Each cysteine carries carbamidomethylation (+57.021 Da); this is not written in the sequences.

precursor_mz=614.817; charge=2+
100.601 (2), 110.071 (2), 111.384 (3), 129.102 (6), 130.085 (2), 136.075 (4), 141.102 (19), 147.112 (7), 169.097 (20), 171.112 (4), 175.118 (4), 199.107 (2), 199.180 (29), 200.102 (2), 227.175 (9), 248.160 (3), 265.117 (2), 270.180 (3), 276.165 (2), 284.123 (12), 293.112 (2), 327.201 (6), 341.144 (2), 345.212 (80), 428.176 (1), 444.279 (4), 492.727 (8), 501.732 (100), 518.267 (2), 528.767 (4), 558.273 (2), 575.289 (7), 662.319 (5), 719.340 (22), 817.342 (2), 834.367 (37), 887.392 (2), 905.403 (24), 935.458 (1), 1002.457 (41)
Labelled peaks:
175.118 y1
276.165 y2
518.267 y4
575.289 y5
662.319 y6
719.340 y7
834.367 y8
905.403 y9
1002.457 y10
501.732 y10++
558.273 y11++
227.175 b2
817.342 y8-NH3
887.392 y9-H2O
492.727 y10-H2O++
935.458 b10-H2O
199.180 a2
141.102 int PA-CO
169.097 int PA
284.123 int PAD
341.144 int PADG
428.176 int PADGS
Putative IDs:
  IIPADGSGNQTR [confident, 99%]
Mods: none
Theoretical neutral mass: 1227.6208 Da
Explained intensity: 72%
Backbone bonds with an ion: 10 of 11
Protein's organism: Marchantia polymorpha
Order not fixed by the main ion series: N9-Q10

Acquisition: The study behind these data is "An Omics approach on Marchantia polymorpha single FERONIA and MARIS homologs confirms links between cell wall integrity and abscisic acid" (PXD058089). Biological source: Marchantia polymorpha. Conditions of this sample: run type: fraction series; material: thallus with rhizoids; pooled conditions: Tak-1, Tak-2, Mpfer-1, Mpmri-1; extract: strong cation exchange fractionation; fraction: SCX fraction 5. Digestion was done with trypsin. Spectra were acquired by HCD fragmentation; the instrument was Q Exactive Plus.